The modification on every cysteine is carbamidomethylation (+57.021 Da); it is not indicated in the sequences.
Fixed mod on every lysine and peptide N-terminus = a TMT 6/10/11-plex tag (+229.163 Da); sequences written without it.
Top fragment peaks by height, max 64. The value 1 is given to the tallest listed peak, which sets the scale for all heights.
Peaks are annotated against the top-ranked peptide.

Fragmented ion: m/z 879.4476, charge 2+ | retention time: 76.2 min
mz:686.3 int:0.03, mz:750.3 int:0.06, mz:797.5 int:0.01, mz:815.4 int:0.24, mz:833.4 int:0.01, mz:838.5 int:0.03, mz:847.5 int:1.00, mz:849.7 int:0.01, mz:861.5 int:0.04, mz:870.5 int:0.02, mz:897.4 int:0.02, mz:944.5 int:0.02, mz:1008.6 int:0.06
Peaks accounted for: 861.5 [y5] | 1008.6 [y6 +F] | 750.3 [b4] | 897.4 [b5 +F] | 870.5 [parent-H2O++]
Top hit: EEM(ox)DFPQLM(ox)K (uncertain, 60%)
Precursor neutral mass: 1756.881 Da

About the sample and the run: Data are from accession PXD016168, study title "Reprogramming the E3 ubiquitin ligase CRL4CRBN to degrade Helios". Sample origin: Homo sapiens. Sample details: run type: fraction series; strain: Jurkat; material: cells; health: T-cell acute lymphoblastic leukemia cell line; time: 4 hours; tmt channels: vehicle (DMSO) x3, ALV1 1 µM, ALV2 1 µM; fraction: 4. Proteins were proteolysed with trypsin. Fragmentation by CID; spectra measured on Orbitrap Fusion Lumos. Low-resolution MS/MS; allow 0.5 m/z on fragment masses.